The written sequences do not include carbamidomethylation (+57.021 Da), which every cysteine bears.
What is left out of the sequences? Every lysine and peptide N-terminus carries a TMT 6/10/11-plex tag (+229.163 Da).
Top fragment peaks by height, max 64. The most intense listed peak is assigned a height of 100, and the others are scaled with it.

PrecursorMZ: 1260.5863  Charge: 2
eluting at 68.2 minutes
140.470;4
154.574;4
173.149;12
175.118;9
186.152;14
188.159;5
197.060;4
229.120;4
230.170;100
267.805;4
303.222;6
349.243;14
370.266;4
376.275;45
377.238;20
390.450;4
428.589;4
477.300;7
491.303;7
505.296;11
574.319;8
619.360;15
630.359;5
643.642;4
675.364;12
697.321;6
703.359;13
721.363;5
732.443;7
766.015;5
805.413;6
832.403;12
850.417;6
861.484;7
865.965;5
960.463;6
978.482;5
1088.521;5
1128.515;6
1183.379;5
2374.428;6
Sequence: FQS[Phospho]EEQQQTEDELQDK 0.70; else FQSEEQQQT[Phospho]EDELQDK 0.30
The site of the modification is ambiguous.
Measured neutral mass: 2519.158 Da
Assigned peaks (first sequence):
- y1, 376.28
- y2, 491.30
- y3, 619.36
- y4, 732.44
- y5, 861.48
- b1, 377.24
- b2, 505.30
- b3-H3PO4, 574.32
- b4-H3PO4, 703.36
- b5-H3PO4, 832.40
- b6-H3PO4, 960.46
- b7-H3PO4, 1088.52
- a1, 349.24
- a2, 477.30
- tag ion, 230.17

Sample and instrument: Taxonomy: Homo sapiens. The proteins underwent trypsin digestion. Spectra from Q Exactive.